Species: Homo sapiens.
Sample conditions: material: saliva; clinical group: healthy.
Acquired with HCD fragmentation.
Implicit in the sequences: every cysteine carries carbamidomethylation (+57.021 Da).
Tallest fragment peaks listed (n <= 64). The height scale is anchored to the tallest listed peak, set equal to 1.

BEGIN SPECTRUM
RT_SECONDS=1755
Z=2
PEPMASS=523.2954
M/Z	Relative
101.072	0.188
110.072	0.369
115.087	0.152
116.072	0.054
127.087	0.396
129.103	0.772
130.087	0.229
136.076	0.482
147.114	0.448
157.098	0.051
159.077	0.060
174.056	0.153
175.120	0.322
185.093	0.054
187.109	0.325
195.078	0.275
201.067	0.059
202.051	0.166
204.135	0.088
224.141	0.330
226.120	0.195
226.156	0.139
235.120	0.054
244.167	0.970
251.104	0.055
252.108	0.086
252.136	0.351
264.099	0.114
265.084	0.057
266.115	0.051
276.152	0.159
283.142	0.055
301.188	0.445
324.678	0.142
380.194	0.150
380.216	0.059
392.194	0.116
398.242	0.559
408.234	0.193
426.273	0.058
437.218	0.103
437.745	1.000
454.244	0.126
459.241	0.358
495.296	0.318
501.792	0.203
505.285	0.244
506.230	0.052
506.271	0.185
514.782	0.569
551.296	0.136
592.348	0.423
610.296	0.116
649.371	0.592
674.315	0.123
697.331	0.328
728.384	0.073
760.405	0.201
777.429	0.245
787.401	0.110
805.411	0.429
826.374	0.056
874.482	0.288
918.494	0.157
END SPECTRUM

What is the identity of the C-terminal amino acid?
Lysine [K].

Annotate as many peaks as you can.
147.114 = y1 +K, 204.135 = y2 +G, 301.188 = y3 +P, 398.242 = y4 +P, 495.296 = y5 +P, 592.348 = y6 +P, 649.371 = y7 +G, 777.429 = y8 +Q, 874.482 = y9 +P, 437.745 = y9++, 454.244 = b4, 551.296 = b5 +P, 276.152 = b5++, 324.678 = b6++ +P, 129.103 = y1-H2O, 130.087 = y1-NH3, 187.109 = y2-NH3, 760.405 = y8-NH3, 252.136 = b2-NH3, 380.194 = b3-NH3, 437.218 = b4-NH3, 514.782 = precursor-NH3++, 226.120 = int PQ, 283.142 = int PQG, 101.072 = Imm-Q

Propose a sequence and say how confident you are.
(+43.01)-KPQGPPPPGK
Posterior probability: 99%

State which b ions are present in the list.
b4, b5 and b6.

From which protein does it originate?
Basic salivary proline-rich protein 2 (PRB2, P02812), residues 88 to 97 (shared; other genes: 2).